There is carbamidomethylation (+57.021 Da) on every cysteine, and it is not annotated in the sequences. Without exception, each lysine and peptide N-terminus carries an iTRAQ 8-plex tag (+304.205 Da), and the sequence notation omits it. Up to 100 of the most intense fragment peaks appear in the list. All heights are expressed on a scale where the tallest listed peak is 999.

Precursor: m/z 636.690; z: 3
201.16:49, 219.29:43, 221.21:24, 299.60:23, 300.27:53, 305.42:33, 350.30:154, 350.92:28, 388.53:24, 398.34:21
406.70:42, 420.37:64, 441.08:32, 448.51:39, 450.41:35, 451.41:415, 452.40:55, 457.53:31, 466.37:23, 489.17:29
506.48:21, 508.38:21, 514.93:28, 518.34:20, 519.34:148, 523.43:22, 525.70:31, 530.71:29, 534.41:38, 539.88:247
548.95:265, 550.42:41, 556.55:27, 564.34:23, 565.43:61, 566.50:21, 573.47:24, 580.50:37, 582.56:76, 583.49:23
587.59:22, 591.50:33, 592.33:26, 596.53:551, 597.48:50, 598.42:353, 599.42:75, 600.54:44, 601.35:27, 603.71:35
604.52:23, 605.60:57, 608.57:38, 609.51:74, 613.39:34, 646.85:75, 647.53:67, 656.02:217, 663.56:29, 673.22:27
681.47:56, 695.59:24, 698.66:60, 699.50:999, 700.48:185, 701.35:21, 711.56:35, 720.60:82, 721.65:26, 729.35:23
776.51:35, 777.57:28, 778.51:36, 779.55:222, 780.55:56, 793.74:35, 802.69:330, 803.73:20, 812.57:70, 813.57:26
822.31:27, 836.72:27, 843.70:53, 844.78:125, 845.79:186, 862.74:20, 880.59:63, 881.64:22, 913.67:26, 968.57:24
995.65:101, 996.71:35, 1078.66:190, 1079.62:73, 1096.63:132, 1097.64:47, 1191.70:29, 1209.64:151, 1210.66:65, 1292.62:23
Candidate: DVLFTDTITM(ox)K (99%)
Modifications: oxidation on M10 | Formula: C71[13C]14H142N18[15N]2O26S | Calculated monoisotopic mass: 1907.0535 Da | Bonds covered: 9 of 10 | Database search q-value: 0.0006 | Stretches of unproven order: L3-F4
Matched peaks: 451.41: y_1+ +K | 598.42: y_2+ +M(ox) | 699.50: y_3+ +T | 350.30: y_3++ | 812.57: y_4+ +I | 913.67: y_5+ +T | 514.93: y_6++ +D | 565.43: y_7++ +T | 695.59: y_9++ +LF | 420.37: b_1+ +D | 519.34: b_2+ +V | 779.55: b_4+ +LF | 880.59: b_5+ +T | 995.65: b_6+ +D | 1096.63: b_7+ +T | 548.95: b_7++ | 1209.64: b_8+ +I | 656.02: b_9++ +T | 681.47: y_3-H2O+ | 1078.66: b_7-H2O+ | 539.88: b_7-H2O++ | 596.53: b_8-H2O++ | 720.60: b_10-H2O++ | 452.40: y_1+ isotope | 599.42: y_2+ isotope | 700.48: y_3+ isotope | 780.55: b_4+ isotope | 813.57: y_4+ isotope | 881.64: b_5+ isotope | 996.71: b_6+ isotope | 1079.62: b_7-H2O+ isotope | 1097.64: b_7+ isotope | 1210.66: b_8+ isotope

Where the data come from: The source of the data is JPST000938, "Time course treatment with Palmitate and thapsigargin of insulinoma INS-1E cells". Sample origin: Rattus rattus. Experimental condition: material: INS-1E insulinoma cells; strain: INS-1E. Proteins were cut into peptides with trypsin. Acquired on LTQ Orbitrap Velos with CID. Expect fragment mass errors of up to 0.5 m/z.